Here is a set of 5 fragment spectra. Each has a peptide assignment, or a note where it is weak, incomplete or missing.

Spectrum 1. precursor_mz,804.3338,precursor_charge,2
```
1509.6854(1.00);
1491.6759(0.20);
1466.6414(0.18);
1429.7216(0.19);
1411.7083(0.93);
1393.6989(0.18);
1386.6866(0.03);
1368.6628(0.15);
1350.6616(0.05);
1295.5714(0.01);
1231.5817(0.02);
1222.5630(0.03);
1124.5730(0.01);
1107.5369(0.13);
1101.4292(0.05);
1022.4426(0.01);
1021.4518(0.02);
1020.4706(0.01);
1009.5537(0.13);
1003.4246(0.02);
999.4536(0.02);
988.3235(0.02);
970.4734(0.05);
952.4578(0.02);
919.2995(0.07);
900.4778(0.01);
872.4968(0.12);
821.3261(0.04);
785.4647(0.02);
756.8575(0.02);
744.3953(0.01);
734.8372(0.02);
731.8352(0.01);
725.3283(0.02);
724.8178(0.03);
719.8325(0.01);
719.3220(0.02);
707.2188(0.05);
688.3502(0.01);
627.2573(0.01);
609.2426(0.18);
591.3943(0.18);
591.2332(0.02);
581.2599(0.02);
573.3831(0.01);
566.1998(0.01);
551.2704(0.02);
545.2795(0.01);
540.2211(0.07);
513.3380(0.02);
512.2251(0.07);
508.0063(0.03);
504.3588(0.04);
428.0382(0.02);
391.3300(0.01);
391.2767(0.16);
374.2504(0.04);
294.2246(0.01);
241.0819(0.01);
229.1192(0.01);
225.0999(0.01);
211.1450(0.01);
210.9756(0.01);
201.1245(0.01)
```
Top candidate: AS[Phospho]FDHS[Phospho]PDSLPLR[Label:13C(6)] - 98%
Calculated mass: 1606.6525 Da
Mass error: +0.3 ppm
Share of listed intensity explained: 24%
Bond coverage: 7 of 12
Measured neutral mass: 1606.653 Da
Ions assigned:
```
1509.6854(1.00) "unassigned";
1491.6759(0.20) "unassigned";
1466.6414(0.18) "unassigned";
1429.7216(0.19) "unassigned";
1411.7083(0.93) "unassigned";
1393.6989(0.18) "unassigned";
1386.6866(0.03) "unassigned";
1368.6628(0.15) "unassigned";
1350.6616(0.05) "unassigned";
1295.5714(0.01) "unassigned";
1231.5817(0.02) "unassigned";
1222.5630(0.03) "y10";
1124.5730(0.01) "y10-H3PO4";
1107.5369(0.13) "y9";
1101.4292(0.05) "unassigned";
1022.4426(0.01) "unassigned";
1021.4518(0.02) "unassigned";
1020.4706(0.01) "unassigned";
1009.5537(0.13) "y9-H3PO4";
1003.4246(0.02) "unassigned";
999.4536(0.02) "unassigned";
988.3235(0.02) "unassigned";
970.4734(0.05) "y8";
952.4578(0.02) "y8-H2O";
919.2995(0.07) "b8-H3PO4";
900.4778(0.01) "unassigned";
872.4968(0.12) "y8-H3PO4";
821.3261(0.04) "unassigned";
785.4647(0.02) "y7-H2O";
756.8575(0.02) "unassigned";
744.3953(0.01) "unassigned";
734.8372(0.02) "unassigned";
731.8352(0.01) "unassigned";
725.3283(0.02) "unassigned";
724.8178(0.03) "unassigned";
719.8325(0.01) "y12-H3PO4++";
719.3220(0.02) "unassigned";
707.2188(0.05) "b6-H3PO4";
688.3502(0.01) "unassigned";
627.2573(0.01) "unassigned";
609.2426(0.18) "unassigned";
591.3943(0.18) "y5";
591.2332(0.02) "unassigned";
581.2599(0.02) "unassigned";
573.3831(0.01) "y5-H2O";
566.1998(0.01) "unassigned";
551.2704(0.02) "unassigned";
545.2795(0.01) "unassigned";
540.2211(0.07) "b5-H3PO4";
513.3380(0.02) "unassigned";
512.2251(0.07) "unassigned";
508.0063(0.03) "unassigned";
504.3588(0.04) "y4";
428.0382(0.02) "unassigned";
391.3300(0.01) "unassigned";
391.2767(0.16) "y3";
374.2504(0.04) "y3-NH3";
294.2246(0.01) "y2";
241.0819(0.01) "unassigned";
229.1192(0.01) "unassigned";
225.0999(0.01) "unassigned";
211.1450(0.01) "unassigned";
210.9756(0.01) "unassigned";
201.1245(0.01) "unassigned"
```

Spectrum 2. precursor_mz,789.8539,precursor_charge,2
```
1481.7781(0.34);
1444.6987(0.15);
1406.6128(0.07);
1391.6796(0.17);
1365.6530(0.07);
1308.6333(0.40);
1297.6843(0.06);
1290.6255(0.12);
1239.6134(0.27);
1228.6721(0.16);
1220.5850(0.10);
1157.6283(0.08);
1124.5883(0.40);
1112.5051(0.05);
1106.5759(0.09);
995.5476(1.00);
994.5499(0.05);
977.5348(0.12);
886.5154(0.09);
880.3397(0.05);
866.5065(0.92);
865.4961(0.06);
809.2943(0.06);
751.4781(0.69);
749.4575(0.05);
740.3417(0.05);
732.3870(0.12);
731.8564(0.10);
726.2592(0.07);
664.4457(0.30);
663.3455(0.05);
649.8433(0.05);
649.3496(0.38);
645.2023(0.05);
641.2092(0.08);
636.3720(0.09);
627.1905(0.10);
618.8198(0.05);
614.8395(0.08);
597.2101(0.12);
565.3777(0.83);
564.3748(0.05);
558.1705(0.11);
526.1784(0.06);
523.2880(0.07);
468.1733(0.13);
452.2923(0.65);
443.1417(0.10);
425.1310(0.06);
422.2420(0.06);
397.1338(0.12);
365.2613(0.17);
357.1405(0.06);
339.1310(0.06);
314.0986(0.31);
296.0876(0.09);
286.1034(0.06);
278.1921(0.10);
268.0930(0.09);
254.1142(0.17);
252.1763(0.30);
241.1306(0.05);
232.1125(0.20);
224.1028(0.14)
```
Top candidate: ATS[Phospho]DEEDSVLSIAR[Label:13C(6)] - 80%; else AT[Phospho]SDEEDSVLSIAR[Label:13C(6)] - 15%
Measured neutral mass: 1577.693 Da
Ions assigned, taking the likeliest candidate:
```
1481.7781(0.34) "unassigned";
1444.6987(0.15) "unassigned";
1406.6128(0.07) "y12";
1391.6796(0.17) "unassigned";
1365.6530(0.07) "unassigned";
1308.6333(0.40) "y12-H3PO4";
1297.6843(0.06) "unassigned";
1290.6255(0.12) "unassigned";
1239.6134(0.27) "y11";
1228.6721(0.16) "unassigned";
1220.5850(0.10) "unassigned";
1157.6283(0.08) "unassigned";
1124.5883(0.40) "y10";
1112.5051(0.05) "unassigned";
1106.5759(0.09) "y10-H2O";
995.5476(1.00) "y9";
994.5499(0.05) "unassigned";
977.5348(0.12) "y9-H2O";
886.5154(0.09) "unassigned";
880.3397(0.05) "unassigned";
866.5065(0.92) "y8";
865.4961(0.06) "unassigned";
809.2943(0.06) "unassigned";
751.4781(0.69) "y7";
749.4575(0.05) "unassigned";
740.3417(0.05) "unassigned";
732.3870(0.12) "unassigned";
731.8564(0.10) "unassigned";
726.2592(0.07) "unassigned";
664.4457(0.30) "y6";
663.3455(0.05) "unassigned";
649.8433(0.05) "unassigned";
649.3496(0.38) "unassigned";
645.2023(0.05) "unassigned";
641.2092(0.08) "unassigned";
636.3720(0.09) "unassigned";
627.1905(0.10) "unassigned";
618.8198(0.05) "unassigned";
614.8395(0.08) "unassigned";
597.2101(0.12) "unassigned";
565.3777(0.83) "y5";
564.3748(0.05) "unassigned";
558.1705(0.11) "unassigned";
526.1784(0.06) "unassigned";
523.2880(0.07) "unassigned";
468.1733(0.13) "unassigned";
452.2923(0.65) "y4";
443.1417(0.10) "unassigned";
425.1310(0.06) "unassigned";
422.2420(0.06) "unassigned";
397.1338(0.12) "unassigned";
365.2613(0.17) "y3";
357.1405(0.06) "b4-H3PO4";
339.1310(0.06) "unassigned";
314.0986(0.31) "unassigned";
296.0876(0.09) "unassigned";
286.1034(0.06) "unassigned";
278.1921(0.10) "unassigned";
268.0930(0.09) "unassigned";
254.1142(0.17) "unassigned";
252.1763(0.30) "y2";
241.1306(0.05) "unassigned";
232.1125(0.20) "unassigned";
224.1028(0.14) "unassigned"
```

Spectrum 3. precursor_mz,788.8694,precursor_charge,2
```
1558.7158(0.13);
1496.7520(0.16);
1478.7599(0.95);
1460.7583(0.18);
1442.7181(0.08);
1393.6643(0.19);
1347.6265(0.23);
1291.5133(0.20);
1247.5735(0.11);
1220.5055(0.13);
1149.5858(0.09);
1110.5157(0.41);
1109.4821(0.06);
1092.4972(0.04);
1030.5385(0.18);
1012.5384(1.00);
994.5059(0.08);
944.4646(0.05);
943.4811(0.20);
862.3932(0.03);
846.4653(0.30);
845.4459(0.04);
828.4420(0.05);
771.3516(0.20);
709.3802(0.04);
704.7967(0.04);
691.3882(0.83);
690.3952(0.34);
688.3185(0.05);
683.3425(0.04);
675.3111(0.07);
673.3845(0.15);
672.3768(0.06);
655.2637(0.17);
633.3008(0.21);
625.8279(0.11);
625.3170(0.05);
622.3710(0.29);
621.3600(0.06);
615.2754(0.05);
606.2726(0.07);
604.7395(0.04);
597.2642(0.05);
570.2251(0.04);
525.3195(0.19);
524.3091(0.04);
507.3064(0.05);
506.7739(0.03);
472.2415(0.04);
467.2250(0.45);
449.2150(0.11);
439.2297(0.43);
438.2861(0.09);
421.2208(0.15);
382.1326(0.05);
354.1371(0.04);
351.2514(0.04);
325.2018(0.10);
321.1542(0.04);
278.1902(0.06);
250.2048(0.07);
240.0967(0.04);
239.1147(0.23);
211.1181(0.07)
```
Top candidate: IDTHPS[Phospho]PSHSSTVK[Label:2H(4)] - 98%
Calculated mass: 1575.7232 Da
Mass error: +0.7 ppm
Share of listed intensity explained: 41%
Bond coverage: 7 of 13
Measured neutral mass: 1575.724 Da
Ions assigned:
```
1558.7158(0.13) "unassigned";
1496.7520(0.16) "unassigned";
1478.7599(0.95) "unassigned";
1460.7583(0.18) "unassigned";
1442.7181(0.08) "unassigned";
1393.6643(0.19) "unassigned";
1347.6265(0.23) "unassigned";
1291.5133(0.20) "unassigned";
1247.5735(0.11) "y11";
1220.5055(0.13) "unassigned";
1149.5858(0.09) "y11-H3PO4";
1110.5157(0.41) "y10";
1109.4821(0.06) "unassigned";
1092.4972(0.04) "y10-H2O";
1030.5385(0.18) "unassigned";
1012.5384(1.00) "y10-H3PO4";
994.5059(0.08) "unassigned";
944.4646(0.05) "unassigned";
943.4811(0.20) "unassigned";
862.3932(0.03) "unassigned";
846.4653(0.30) "y8";
845.4459(0.04) "unassigned";
828.4420(0.05) "y8-H2O";
771.3516(0.20) "unassigned";
709.3802(0.04) "unassigned";
704.7967(0.04) "b13-H2O++";
691.3882(0.83) "unassigned";
690.3952(0.34) "unassigned";
688.3185(0.05) "unassigned";
683.3425(0.04) "y13-H3PO4++";
675.3111(0.07) "unassigned";
673.3845(0.15) "unassigned";
672.3768(0.06) "unassigned";
655.2637(0.17) "b12-H2O++";
633.3008(0.21) "b6-H3PO4";
625.8279(0.11) "y12-H3PO4++";
625.3170(0.05) "unassigned";
622.3710(0.29) "unassigned";
621.3600(0.06) "unassigned";
615.2754(0.05) "b12-H3PO4++";
606.2726(0.07) "unassigned";
604.7395(0.04) "b11-H2O++";
597.2642(0.05) "int PSHSST";
570.2251(0.04) "b10++";
525.3195(0.19) "y5";
524.3091(0.04) "unassigned";
507.3064(0.05) "y5-H2O";
506.7739(0.03) "y10-H3PO4++";
472.2415(0.04) "unassigned";
467.2250(0.45) "b4";
449.2150(0.11) "b4-H2O";
439.2297(0.43) "a4";
438.2861(0.09) "y4";
421.2208(0.15) "unassigned";
382.1326(0.05) "unassigned";
354.1371(0.04) "unassigned";
351.2514(0.04) "y3";
325.2018(0.10) "unassigned";
321.1542(0.04) "unassigned";
278.1902(0.06) "unassigned";
250.2048(0.07) "y2";
240.0967(0.04) "unassigned";
239.1147(0.23) "unassigned";
211.1181(0.07) "unassigned"
```

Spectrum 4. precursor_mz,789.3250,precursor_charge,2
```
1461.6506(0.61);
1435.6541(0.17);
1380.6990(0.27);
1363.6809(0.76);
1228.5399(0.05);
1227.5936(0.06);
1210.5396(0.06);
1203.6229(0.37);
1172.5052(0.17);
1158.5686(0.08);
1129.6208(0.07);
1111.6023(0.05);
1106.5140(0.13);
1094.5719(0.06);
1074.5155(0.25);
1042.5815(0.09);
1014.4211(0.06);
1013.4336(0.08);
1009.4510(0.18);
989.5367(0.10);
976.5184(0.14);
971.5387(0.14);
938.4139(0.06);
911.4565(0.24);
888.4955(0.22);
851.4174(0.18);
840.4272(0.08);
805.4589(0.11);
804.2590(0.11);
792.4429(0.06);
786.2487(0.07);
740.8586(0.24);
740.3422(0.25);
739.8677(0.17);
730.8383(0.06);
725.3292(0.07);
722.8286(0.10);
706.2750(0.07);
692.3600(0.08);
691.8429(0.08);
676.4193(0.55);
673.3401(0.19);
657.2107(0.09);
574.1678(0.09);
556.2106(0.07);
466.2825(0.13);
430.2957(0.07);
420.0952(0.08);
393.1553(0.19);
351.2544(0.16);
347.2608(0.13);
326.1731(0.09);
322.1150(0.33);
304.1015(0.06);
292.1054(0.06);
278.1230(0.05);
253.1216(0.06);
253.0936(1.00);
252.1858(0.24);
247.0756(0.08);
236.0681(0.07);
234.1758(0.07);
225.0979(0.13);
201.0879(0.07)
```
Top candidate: DHS[Phospho]ATT[Phospho]EPLDVTK[Label:2H(4)] - 75%; else DHS[Phospho]AT[Phospho]TEPLDVTK[Label:2H(4)] - 25%
Measured neutral mass: 1576.635 Da
Ions assigned, taking the likeliest candidate:
```
1461.6506(0.61) "unassigned";
1435.6541(0.17) "unassigned";
1380.6990(0.27) "unassigned";
1363.6809(0.76) "unassigned";
1228.5399(0.05) "unassigned";
1227.5936(0.06) "y11-H3PO4";
1210.5396(0.06) "unassigned";
1203.6229(0.37) "unassigned";
1172.5052(0.17) "unassigned";
1158.5686(0.08) "y10";
1129.6208(0.07) "unassigned";
1111.6023(0.05) "unassigned";
1106.5140(0.13) "unassigned";
1094.5719(0.06) "unassigned";
1074.5155(0.25) "unassigned";
1042.5815(0.09) "unassigned";
1014.4211(0.06) "unassigned";
1013.4336(0.08) "unassigned";
1009.4510(0.18) "unassigned";
989.5367(0.10) "unassigned";
976.5184(0.14) "unassigned";
971.5387(0.14) "unassigned";
938.4139(0.06) "unassigned";
911.4565(0.24) "unassigned";
888.4955(0.22) "y8-H3PO4";
851.4174(0.18) "unassigned";
840.4272(0.08) "unassigned";
805.4589(0.11) "y7";
804.2590(0.11) "b7-H3PO4";
792.4429(0.06) "unassigned";
786.2487(0.07) "unassigned";
740.8586(0.24) "unassigned";
740.3422(0.25) "precursor-H3PO4++";
739.8677(0.17) "unassigned";
730.8383(0.06) "unassigned";
725.3292(0.07) "unassigned";
722.8286(0.10) "unassigned";
706.2750(0.07) "unassigned";
692.3600(0.08) "unassigned";
691.8429(0.08) "unassigned";
676.4193(0.55) "y6";
673.3401(0.19) "unassigned";
657.2107(0.09) "unassigned";
574.1678(0.09) "b5-H2O";
556.2106(0.07) "unassigned";
466.2825(0.13) "y4";
430.2957(0.07) "unassigned";
420.0952(0.08) "b3";
393.1553(0.19) "b4-H3PO4";
351.2544(0.16) "y3";
347.2608(0.13) "unassigned";
326.1731(0.09) "int PLD";
322.1150(0.33) "b3-H3PO4";
304.1015(0.06) "unassigned";
292.1054(0.06) "unassigned";
278.1230(0.05) "unassigned";
253.1216(0.06) "unassigned";
253.0936(1.00) "b2";
252.1858(0.24) "y2";
247.0756(0.08) "unassigned";
236.0681(0.07) "unassigned";
234.1758(0.07) "y2-H2O";
225.0979(0.13) "a2";
201.0879(0.07) "unassigned"
```

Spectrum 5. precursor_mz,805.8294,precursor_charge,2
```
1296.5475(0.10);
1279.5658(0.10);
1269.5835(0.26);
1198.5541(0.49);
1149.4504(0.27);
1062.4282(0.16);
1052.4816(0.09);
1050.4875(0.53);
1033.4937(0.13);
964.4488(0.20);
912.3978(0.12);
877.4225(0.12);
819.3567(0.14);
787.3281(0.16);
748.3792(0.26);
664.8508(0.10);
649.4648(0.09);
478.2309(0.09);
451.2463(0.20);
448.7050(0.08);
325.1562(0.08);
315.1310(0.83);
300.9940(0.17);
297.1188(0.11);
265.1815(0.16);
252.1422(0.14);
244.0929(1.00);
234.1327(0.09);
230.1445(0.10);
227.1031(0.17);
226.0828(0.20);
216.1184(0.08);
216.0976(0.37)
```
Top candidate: NEAFSSEDS[Phospho]LGENK[Label:2H(4)] - 90%
Calculated mass: 1609.6447 Da
Mass error: -0.3 ppm
Share of listed intensity explained: 66%
Bond coverage: 6 of 13
Measured neutral mass: 1609.644 Da
Ions assigned:
```
1296.5475(0.10) "y11";
1279.5658(0.10) "unassigned";
1269.5835(0.26) "y12-H3PO4";
1198.5541(0.49) "y11-H3PO4";
1149.4504(0.27) "y10";
1062.4282(0.16) "y9";
1052.4816(0.09) "unassigned";
1050.4875(0.53) "unassigned";
1033.4937(0.13) "unassigned";
964.4488(0.20) "y9-H3PO4";
912.3978(0.12) "unassigned";
877.4225(0.12) "y8-H3PO4";
819.3567(0.14) "unassigned";
787.3281(0.16) "unassigned";
748.3792(0.26) "y7-H3PO4";
664.8508(0.10) "unassigned";
649.4648(0.09) "unassigned";
478.2309(0.09) "unassigned";
451.2463(0.20) "y4";
448.7050(0.08) "unassigned";
325.1562(0.08) "unassigned";
315.1310(0.83) "b3";
300.9940(0.17) "unassigned";
297.1188(0.11) "b3-H2O";
265.1815(0.16) "y2";
252.1422(0.14) "unassigned";
244.0929(1.00) "b2";
234.1327(0.09) "unassigned";
230.1445(0.10) "unassigned";
227.1031(0.17) "unassigned";
226.0828(0.20) "b2-H2O";
216.1184(0.08) "unassigned";
216.0976(0.37) "a2"
```

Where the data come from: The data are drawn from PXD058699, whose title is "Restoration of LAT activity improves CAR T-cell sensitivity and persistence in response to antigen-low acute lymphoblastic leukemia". The sample is from Homo sapiens. Digestion protease: trypsin. Source instrument: Q Exactive HF-X. The software merged each recognised isotope cluster into one peak at charge 1.